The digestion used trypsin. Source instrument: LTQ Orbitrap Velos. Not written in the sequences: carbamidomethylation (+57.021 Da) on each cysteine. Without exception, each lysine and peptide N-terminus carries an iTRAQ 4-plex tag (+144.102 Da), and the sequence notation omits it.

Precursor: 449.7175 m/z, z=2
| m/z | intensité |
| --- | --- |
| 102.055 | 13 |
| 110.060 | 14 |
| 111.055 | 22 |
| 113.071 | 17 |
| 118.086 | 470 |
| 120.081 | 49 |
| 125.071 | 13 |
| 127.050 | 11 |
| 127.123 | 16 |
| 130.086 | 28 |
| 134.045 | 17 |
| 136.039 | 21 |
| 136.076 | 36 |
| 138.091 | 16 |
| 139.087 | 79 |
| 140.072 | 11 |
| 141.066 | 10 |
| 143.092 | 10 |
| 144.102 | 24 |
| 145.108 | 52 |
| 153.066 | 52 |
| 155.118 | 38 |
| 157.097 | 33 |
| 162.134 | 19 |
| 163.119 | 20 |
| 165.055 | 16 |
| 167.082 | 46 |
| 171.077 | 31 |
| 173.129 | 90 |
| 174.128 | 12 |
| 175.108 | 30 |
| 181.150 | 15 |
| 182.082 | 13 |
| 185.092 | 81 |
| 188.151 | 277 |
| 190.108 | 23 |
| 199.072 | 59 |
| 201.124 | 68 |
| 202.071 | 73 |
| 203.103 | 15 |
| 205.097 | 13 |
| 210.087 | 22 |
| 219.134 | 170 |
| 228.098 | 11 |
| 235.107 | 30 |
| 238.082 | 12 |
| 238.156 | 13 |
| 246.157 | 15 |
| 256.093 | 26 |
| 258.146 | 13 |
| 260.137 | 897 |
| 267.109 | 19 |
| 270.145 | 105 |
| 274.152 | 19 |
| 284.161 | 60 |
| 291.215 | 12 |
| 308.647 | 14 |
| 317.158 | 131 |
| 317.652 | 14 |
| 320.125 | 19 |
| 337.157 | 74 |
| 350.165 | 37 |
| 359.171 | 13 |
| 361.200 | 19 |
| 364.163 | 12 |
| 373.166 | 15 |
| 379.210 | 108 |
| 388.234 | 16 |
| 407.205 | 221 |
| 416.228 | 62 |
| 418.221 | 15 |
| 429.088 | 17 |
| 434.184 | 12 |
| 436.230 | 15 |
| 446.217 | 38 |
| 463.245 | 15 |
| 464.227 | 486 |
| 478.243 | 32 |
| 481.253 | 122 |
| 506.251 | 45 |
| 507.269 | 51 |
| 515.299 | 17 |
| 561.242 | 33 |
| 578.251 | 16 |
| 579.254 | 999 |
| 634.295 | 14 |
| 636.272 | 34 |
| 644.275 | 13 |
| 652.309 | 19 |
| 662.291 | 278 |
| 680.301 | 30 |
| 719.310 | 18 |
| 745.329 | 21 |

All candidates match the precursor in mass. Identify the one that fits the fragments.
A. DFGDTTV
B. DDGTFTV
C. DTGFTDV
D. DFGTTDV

A, DFGDTTV. Matched b and y ion counts: 7 for A, 4 for B, 2 for C and 4 for D.

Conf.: 98%
Marked peaks: y1 118.086, imm F 120.081, internal-TT-CO 175.108, internal-TT-H2O 185.092, y2-H2O 201.124, internal-TT 203.103, internal-FG 205.097, y2 219.134, b1 260.137, internal-FGD 320.125, a2 379.210, b2 407.205, a3 436.230, b3-H2O 446.217, b3 464.227, b4-H2O 561.242, b4 579.254, a5 652.309, b5-H2O 662.291, b5 680.301